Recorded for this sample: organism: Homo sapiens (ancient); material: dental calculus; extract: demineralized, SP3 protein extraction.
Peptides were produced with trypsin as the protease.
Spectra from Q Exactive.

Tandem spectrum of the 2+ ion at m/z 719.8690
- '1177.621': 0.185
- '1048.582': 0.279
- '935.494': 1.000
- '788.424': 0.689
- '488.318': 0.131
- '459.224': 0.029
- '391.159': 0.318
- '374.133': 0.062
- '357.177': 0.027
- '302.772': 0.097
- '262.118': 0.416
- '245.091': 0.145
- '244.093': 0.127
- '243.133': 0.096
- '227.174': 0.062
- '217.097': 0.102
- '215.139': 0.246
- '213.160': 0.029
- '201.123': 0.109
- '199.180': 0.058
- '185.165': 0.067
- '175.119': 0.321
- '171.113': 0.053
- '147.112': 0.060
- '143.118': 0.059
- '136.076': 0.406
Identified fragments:
935.494 → y8
788.424 → y7
262.118 → b2
175.119 → y1
391.159 → b3
1048.582 → y9
215.139 → internal-EL-CO
1177.621 → y10
245.091 → b2-NH3
488.318 → y4
244.093 → internal-NE
201.123 → internal-LS
243.133 → internal-EL
374.133 → b3-NH3
357.177 → internal-NEL
First choice: FNELFGQDLSLR
Match confidence: 0.99
Mods: none
Backbone bonds with an ion: 6 of 11
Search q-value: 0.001
Order not shown by the fragments: F1-N2, G6-D8, L9-L11